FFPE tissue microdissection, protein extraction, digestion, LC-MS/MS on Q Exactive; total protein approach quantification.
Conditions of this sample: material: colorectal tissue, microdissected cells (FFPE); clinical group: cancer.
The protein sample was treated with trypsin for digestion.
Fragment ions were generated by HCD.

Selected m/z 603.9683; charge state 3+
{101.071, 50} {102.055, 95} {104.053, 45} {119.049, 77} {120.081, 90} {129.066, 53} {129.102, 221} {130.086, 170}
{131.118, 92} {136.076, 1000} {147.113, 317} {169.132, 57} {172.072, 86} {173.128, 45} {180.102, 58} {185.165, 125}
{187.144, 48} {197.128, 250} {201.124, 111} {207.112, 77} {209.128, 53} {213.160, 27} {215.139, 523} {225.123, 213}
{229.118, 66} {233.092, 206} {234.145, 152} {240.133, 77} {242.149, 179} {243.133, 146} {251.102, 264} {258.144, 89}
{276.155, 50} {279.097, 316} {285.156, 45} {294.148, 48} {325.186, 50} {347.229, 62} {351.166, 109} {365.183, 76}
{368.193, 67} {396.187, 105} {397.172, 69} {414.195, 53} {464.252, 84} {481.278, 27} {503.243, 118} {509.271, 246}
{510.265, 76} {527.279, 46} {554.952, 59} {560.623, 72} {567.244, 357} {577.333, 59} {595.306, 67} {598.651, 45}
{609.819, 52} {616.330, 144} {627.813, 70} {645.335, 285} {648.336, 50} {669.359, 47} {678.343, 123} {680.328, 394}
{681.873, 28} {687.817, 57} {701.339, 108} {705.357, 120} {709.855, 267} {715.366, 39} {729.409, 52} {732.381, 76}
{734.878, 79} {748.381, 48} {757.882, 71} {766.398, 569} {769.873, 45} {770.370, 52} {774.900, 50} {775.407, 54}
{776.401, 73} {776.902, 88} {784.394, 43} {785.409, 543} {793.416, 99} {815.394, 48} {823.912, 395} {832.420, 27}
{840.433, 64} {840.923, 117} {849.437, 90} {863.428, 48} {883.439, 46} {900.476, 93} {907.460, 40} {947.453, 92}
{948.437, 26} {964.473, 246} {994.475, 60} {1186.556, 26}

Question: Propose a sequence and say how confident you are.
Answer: YDLEARQAMQEQLSK
Probability: 99%

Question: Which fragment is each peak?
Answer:
ion	m/z
immonium Q	101.071
immonium E	102.055
immonium M	104.053
y1-H2O	129.102
y1-NH3	130.086
immonium Y	136.076
y1	147.113
y2	234.145
a2	251.102
b2	279.097
y3	347.229
y10²⁺	609.819
y11²⁺	645.335
y12-NH3²⁺	701.339
y12²⁺	709.855
y6-NH3	715.366
y6	732.381
y13-NH3²⁺	757.882
y13²⁺	766.398
y14-NH3²⁺	815.394
y14²⁺	823.912
y7	863.428
b8	947.453

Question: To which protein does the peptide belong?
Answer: U3 small nucleolar RNA-associated protein 14 homolog A (UTP14A, Q9BVJ6), residues 315 to 329.

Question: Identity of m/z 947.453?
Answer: Peak at m/z 947.453, assigned b8: the first 8 residues (YDLEARQA), charge 1+.

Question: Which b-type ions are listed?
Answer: b2 and b8.

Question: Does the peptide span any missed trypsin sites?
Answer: The peptide has 1, after R6.